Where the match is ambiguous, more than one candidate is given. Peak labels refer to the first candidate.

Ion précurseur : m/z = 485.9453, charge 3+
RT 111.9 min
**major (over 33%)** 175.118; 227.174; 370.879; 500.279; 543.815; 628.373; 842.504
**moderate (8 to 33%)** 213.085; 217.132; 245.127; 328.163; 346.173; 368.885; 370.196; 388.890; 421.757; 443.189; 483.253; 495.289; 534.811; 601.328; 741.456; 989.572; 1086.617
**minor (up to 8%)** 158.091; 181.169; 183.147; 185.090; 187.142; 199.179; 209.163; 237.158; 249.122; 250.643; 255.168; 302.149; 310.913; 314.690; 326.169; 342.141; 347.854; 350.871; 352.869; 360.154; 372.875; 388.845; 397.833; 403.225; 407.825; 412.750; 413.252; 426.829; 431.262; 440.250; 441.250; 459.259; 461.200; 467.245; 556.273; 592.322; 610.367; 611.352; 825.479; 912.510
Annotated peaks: y1-NH3 at 158.091; y1 at 175.118; internal DP-CO at 185.090; internal DP at 213.085; internal PF-CO at 217.132; a2 at 227.174; b2-H2O at 237.158; internal PF at 245.127; internal FT at 249.122; y4^2 at 250.643; b2 at 255.168; y5^2 at 314.690; internal LDP at 326.169; internal PFT-H2O at 328.163; internal PFT at 346.173; internal DPF at 360.154; b3 at 370.196; y3 at 403.225; y7-H2O^2 at 412.750; y7^2 at 421.757; internal PFTI at 459.259; internal DPFT at 461.200; b4 at 467.245; y4-NH3 at 483.253; y8^2 at 495.289; y4 at 500.279; y9-H2O^2 at 534.811; y9^2 at 543.815; y10-H2O^2 at 592.322; y10^2 at 601.328; y5-H2O at 610.367; y5-NH3 at 611.352; y5 at 628.373; y6 at 741.456; y7-NH3 at 825.479; y7 at 842.504; y8 at 989.572; y9 at 1086.617
Proposed peptides:
- [+42.0106]-VLDPFTIKPLDR [confident, 99%]
Modified residues: acetylation on the N-terminus | Theoretical neutral mass: 1454.8133 Da | Bond coverage: 9 of 11 | Protein: Transketolase (TKT, P29401) | Position in protein: 531-542 | Measured neutral mass: 1454.814 Da | Residues the ladder does not order: V1-L2, L10-D11

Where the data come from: Species: Homo sapiens. The sample: material: monocyte culture supernatant (secretome); method: SDS-PAGE in-gel digest, nanoLC-MS/MS Q Exactive HCD, label-free. Cleaved with trypsin. MS2 fragmentation method: HCD.